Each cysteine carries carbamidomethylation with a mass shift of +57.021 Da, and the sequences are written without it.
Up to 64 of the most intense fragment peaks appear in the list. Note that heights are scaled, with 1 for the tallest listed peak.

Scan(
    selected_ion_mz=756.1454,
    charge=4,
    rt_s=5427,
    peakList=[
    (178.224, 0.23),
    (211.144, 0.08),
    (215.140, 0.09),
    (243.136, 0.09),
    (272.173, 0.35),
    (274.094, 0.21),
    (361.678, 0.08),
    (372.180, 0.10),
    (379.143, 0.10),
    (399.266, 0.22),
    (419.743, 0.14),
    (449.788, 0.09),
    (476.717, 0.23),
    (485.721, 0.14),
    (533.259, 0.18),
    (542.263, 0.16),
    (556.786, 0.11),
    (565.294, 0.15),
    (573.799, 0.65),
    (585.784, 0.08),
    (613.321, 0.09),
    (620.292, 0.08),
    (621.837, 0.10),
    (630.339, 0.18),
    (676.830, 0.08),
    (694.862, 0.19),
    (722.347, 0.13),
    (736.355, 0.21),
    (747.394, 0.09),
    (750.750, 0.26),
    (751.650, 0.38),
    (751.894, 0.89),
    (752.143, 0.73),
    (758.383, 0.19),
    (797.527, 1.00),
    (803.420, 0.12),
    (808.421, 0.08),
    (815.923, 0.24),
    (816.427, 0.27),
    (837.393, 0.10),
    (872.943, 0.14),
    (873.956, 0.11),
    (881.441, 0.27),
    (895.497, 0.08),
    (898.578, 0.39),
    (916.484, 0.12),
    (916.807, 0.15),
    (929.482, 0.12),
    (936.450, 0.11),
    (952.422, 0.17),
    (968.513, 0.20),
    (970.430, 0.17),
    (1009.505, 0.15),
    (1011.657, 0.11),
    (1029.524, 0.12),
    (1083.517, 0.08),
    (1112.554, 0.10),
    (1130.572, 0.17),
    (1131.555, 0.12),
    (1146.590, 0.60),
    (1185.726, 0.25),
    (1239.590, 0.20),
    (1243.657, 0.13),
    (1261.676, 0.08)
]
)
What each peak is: 722.347 [y5+], 361.678 [y5++], 837.393 [y6+ +D], 936.450 [y7+ +V], 1146.590 [y9+ +PI], 573.799 [y9++], 630.339 [y10++ +I], 694.862 [y11++ +E], 815.923 [y13++ +EI], 881.441 [y14++ +M], 803.420 [b6-NH3+], 1029.524 [b8-NH3+], 1130.572 [b9-NH3+], 565.294 [b9-H2O++], 1243.657 [b10-NH3+], 621.837 [b10-H2O++], 808.421 [b13-H2O++], 872.943 [b14-H2O++], 929.482 [b15-H2O++], 751.650 [prec-H2O++++], 751.894 [prec-NH3++++], 372.180 [internal EIE], 752.143 [prec-NH3++++ 13C], 816.427 [y13++ 13C]
Likeliest peptide: QFLQRFPETLMEIEIPIVDHHICR
Match probability: 90%
Close rivals: none close
PTMs: only the fixed ones
Chemical formula: C136H213N37O37S2
Precursor error: +5.3 ppm
Share of listed intensity explained: 46%
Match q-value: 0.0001
Measured neutral mass: 3020.552 Da
Likely co-fragmented peptide: IPSGCPEQTLSSLTPVVILTR, charge 3, m/z 756.75; its peaks: 211.144 [b2+], 797.527 [y7+], 898.578 [y8+], 970.430 [b9+], 1011.657 [y9+], 1083.517 [b10+], 1185.726 [y11+]

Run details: Proteolytic enzyme: trypsin. Instrument: Orbitrap Fusion Lumos; fragmentation: HCD.